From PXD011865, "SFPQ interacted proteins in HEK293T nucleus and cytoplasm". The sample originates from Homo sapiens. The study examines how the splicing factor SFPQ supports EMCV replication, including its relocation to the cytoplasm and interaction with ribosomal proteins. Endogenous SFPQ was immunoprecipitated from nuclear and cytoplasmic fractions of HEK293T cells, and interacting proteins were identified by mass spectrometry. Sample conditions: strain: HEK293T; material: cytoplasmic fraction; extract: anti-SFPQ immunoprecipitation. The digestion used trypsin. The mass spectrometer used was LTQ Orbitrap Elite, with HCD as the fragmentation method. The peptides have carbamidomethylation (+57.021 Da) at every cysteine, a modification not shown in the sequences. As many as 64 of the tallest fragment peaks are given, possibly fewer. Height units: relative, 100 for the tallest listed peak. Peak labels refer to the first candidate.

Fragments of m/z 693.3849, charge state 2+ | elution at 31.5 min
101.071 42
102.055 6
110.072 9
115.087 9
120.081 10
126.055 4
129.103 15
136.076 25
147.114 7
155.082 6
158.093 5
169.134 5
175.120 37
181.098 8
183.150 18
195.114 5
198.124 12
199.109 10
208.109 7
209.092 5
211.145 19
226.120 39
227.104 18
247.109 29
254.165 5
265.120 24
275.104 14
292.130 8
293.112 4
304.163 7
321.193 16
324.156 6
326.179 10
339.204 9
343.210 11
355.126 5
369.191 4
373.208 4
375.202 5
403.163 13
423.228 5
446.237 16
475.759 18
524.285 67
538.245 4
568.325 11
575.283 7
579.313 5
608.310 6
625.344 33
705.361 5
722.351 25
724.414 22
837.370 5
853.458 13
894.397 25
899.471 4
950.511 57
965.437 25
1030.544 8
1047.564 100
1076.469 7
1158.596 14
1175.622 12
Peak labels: y1 +R (175.120) | y3 +PA (343.210) | y5 +PQ (568.325) | y6 +G (625.344) | y7 +V (724.414) | y8 +E (853.458) | y9 +P (950.511) | y9^2 (475.759) | y10 +P (1047.564) | y10^2 (524.285) | y11 +Q (1175.622) | b2 +LP (211.145) | b3 +Q (339.204) | y1-NH3 (158.093) | y10-NH3 (1030.544) | y11-NH3 (1158.596) | y11-H2O^2 (579.313) | b3-H2O (321.193) | a2 (183.150) | GP internal (155.082) | PP internal (195.114) | PQ-CO internal (198.124) | PE-CO internal (199.109) | PE-H2O internal (209.092) | PQ internal (226.120) | PE internal (227.104) | PPE internal (324.156) | PPEV internal (423.228) | PEVGPQ internal (608.310) | imm. Q (101.071) | imm. E (102.055)
Candidate peptides:
1. LPQPPEVGPQPAR (99%)
Mods: none | Formula: C62H100N18O18 | Theoretical neutral mass: 1384.7463 Da | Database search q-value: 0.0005 | Source protein: RNA-binding protein 33 (RBM33, Q96EV2) | Observed mass: 1384.755 Da